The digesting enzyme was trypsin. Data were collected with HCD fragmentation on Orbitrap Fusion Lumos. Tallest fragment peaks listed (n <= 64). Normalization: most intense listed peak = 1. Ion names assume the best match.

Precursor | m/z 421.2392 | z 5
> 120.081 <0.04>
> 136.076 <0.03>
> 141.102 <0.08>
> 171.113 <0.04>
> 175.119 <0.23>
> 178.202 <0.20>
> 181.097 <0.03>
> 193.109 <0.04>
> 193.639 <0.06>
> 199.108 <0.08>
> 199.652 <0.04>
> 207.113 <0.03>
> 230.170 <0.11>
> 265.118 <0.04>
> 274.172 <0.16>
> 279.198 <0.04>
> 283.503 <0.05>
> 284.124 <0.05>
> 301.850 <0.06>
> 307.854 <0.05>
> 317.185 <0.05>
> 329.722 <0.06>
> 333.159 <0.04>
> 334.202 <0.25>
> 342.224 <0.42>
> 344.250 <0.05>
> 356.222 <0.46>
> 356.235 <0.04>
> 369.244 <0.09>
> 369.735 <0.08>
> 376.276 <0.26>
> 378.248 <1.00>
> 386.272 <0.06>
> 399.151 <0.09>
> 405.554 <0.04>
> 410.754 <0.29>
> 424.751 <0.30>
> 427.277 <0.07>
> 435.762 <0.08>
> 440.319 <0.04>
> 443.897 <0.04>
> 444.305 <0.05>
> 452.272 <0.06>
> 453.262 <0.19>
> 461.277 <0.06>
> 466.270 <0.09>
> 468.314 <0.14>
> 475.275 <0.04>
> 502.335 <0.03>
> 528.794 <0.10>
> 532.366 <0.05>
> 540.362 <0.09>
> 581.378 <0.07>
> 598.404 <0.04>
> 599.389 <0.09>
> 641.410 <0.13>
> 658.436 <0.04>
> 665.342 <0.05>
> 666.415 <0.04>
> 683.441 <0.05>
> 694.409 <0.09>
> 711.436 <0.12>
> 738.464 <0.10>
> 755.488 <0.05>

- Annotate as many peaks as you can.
  * 171.113 = internal TP-CO
* 175.119 = y1
* 181.097 = internal TP-H2O
* 193.639 = b1++
* 199.108 = internal TP
* 230.170 = cleaved tag
* 279.198 = y4++
* 283.503 = b5+++
* 284.124 = internal PAD
* 317.185 = b6+++
* 329.722 = y5++
* 356.222 = b4++
* 369.244 = y6-H2O++
* 369.735 = y6-NH3++
* 378.248 = y6++
* 386.272 = b1
* 399.151 = internal PADD
* 424.751 = b5++
* 427.277 = y3-NH3
* 435.762 = y7++
* 444.305 = y3
* 466.270 = b6-H2O++
* 468.314 = b2-NH3
* 475.275 = b6++
* 528.794 = y9++
* 540.362 = y4-NH3
* 581.378 = internal PTLLR
* 641.410 = y5-NH3
* 658.436 = y5
* 665.342 = b10-H2O++
* 683.441 = a4
* 694.409 = b4-NH3
* 711.436 = b4
* 738.464 = y6-NH3
* 755.488 = y6

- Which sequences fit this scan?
  #1 [TMT6plex]-RVPEHTPADDPTLLRR	0.99

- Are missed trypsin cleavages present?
  2, after R1 and R15.

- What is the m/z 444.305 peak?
  The signal at m/z 444.305 is annotated y3: the last 3 residues (LRR), charge 1+.